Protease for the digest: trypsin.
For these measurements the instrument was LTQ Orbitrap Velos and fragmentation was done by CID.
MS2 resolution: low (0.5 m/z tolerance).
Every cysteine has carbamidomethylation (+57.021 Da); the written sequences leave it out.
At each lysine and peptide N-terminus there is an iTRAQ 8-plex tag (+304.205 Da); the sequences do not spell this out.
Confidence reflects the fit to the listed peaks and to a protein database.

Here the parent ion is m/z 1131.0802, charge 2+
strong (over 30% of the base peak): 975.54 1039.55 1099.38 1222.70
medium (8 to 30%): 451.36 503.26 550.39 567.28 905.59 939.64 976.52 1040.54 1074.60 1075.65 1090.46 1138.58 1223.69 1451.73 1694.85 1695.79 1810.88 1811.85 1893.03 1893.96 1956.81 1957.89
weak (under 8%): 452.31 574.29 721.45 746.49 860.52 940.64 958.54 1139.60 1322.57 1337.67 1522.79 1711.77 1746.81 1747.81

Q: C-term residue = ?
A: Residue: lysine (K).

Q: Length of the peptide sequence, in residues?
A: Its length is 15 residues.

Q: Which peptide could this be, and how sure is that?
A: M(ox)DATANDVPSPYEVK, confident, 99%

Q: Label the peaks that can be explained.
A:
* 451.36 = y1
* 550.39 = y2
* 939.64 = y5
* 1222.70 = y8
* 1337.67 = y9
* 1451.73 = y10
* 1522.79 = y11
* 1694.85 = y13
* 905.59 = y14++
* 452.31 = b1
* 567.28 = b2
* 1039.55 = b7
* 1138.58 = b8
* 1322.57 = b10
* 1711.77 = b13
* 1810.88 = b14
* 721.45 = b4-H2O
* 940.64 = y5 isotope
* 1040.54 = b7 isotope
* 1139.60 = b8 isotope
* 1223.69 = y8 isotope
* 1695.79 = y13 isotope
* 1811.85 = b14 isotope

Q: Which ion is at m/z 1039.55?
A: m/z 1039.55, ion b7, the first 7 residues (MDATAND), charge 1+.

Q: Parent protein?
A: Protein disulfide-isomerase A3 (Pdia3, P11598, Rattus norvegicus), residues 434 to 448.